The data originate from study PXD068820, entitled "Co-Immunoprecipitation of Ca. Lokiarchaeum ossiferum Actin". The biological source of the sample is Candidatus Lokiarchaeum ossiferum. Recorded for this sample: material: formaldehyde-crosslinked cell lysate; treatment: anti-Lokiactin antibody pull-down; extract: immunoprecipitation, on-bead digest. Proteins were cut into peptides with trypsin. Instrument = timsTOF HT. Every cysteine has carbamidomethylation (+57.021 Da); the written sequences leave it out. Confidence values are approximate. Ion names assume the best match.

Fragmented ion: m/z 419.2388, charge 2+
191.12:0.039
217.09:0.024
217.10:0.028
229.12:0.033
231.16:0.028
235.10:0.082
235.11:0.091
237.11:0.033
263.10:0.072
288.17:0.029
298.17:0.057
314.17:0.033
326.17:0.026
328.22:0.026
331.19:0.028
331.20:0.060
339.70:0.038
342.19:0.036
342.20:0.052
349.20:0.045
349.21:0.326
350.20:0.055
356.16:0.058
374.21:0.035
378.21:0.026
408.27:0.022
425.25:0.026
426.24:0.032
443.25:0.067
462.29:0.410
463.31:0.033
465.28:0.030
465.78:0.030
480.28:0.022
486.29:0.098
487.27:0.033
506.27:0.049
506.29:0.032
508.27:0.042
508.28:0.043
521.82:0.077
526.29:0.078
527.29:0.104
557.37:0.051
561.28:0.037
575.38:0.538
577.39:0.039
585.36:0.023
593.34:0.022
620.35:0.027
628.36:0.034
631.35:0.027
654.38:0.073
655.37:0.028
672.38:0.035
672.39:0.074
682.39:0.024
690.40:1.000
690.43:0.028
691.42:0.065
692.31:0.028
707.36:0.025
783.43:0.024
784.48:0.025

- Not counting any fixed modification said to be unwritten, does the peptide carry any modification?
  No modifications to list.

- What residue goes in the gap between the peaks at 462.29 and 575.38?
  gap=113.09; residue=leucine or isoleucine (L/I); residue mass=113.08

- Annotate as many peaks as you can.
  349.21 y3 | 462.29 y4 | 575.38 y5 | 690.40 y6 | 263.10 b2 | 331.20 y3-H2O | 557.37 y5-H2O | 672.39 y6-H2O | 235.11 a2 | 229.12 internal DI | 342.20 internal DIL | 443.25 internal DILT

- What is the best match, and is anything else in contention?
  FDILTTK (prob. 0.99)

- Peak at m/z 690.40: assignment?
  m/z 690.40 is identified as y6, representing the last 6 residues (DILTTK), charge 1+.

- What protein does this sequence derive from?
  Ribophorin 1 superfamily protein (NEF87_004444, A0ABY6HXA6), residues 367 to 373.

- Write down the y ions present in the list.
  y3, y4, y5 and y6.

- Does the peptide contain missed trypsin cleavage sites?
  Missed sites: 0.